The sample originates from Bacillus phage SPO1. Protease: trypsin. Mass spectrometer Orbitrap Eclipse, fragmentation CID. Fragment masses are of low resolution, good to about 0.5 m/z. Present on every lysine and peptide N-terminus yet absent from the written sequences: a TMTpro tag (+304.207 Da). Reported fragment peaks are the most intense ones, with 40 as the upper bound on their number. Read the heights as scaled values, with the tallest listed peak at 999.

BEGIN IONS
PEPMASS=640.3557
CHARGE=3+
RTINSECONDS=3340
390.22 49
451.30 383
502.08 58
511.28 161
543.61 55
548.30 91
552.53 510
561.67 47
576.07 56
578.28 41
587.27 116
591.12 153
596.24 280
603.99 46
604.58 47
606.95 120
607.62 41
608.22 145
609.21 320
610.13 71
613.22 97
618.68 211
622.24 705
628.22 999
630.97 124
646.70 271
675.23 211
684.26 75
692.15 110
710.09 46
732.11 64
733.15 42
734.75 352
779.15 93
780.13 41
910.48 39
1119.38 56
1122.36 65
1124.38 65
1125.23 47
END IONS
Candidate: N(+0.98)AITTNTTSTGTK (confidence 0.75); or NAITTN(+0.98)TTSTGTK (confidence 0.20)
Protein match: Gp19.1 (19.1, B6V2R2) | Protein positions: 564-576 | Organism: Bacillus phage
Peak identities (first sequence): 451.30 [y1]; 552.53 [y2]; 609.21 [y3]; 608.22 [y9++]; 511.28 [b7++]; 1122.36 [b8]; 561.67 [b8++]; 684.26 [b11++]; 734.75 [b12++]; 548.30 [y8-H2O++]; 587.27 [b3-NH3]; 596.24 [b9-H2O++]; 646.70 [b10-H2O++]; 675.23 [b11-H2O++]; 610.13 [y3 M+1]